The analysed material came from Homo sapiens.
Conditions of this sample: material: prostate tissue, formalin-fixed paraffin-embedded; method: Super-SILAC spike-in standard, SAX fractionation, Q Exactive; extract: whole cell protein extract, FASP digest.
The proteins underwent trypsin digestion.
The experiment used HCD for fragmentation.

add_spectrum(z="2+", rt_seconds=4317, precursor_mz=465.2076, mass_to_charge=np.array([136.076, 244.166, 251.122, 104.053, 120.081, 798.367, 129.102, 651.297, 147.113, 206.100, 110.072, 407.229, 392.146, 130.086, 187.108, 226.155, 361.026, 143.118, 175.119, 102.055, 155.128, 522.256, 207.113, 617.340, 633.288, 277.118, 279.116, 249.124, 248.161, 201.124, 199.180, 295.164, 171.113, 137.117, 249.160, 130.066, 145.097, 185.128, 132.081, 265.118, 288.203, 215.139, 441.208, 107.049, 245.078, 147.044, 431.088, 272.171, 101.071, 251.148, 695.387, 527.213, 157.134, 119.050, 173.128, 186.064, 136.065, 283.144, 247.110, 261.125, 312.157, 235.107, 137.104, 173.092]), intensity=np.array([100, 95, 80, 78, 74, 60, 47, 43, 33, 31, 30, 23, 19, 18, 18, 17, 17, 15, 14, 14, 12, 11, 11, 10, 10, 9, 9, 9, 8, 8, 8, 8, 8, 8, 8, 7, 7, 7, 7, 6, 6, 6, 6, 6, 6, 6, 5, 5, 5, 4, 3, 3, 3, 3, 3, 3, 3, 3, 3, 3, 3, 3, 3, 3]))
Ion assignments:
147.113 y1
244.166 y2
407.229 y3
522.256 y4
651.297 y5
798.367 y6
279.116 b2
129.102 y1-H2O
130.086 y1-NH3
226.155 y2-H2O
633.288 y5-H2O
251.122 a2
245.078 internal-ED
249.124 internal-FE-CO
261.125 internal-YP
277.118 internal-FE
392.146 internal-FED
102.055 imm(E)
104.053 imm(M)
120.081 imm(F)
136.076 imm(Y)
Proposed sequence: MFEDYPK - 99%
PTMs: none
Theoretical neutral mass: 928.4001 Da
Precursor error: +0.6 ppm
Explained intensity: 69%
Source protein: 3-oxo-5-alpha-steroid 4-dehydrogenase 2 (SRD5A2, P31213)
Residues: 238-244
Protein's organism: Homo sapiens
Neutral mass: 928.401 Da
Residues whose order the peaks leave open: none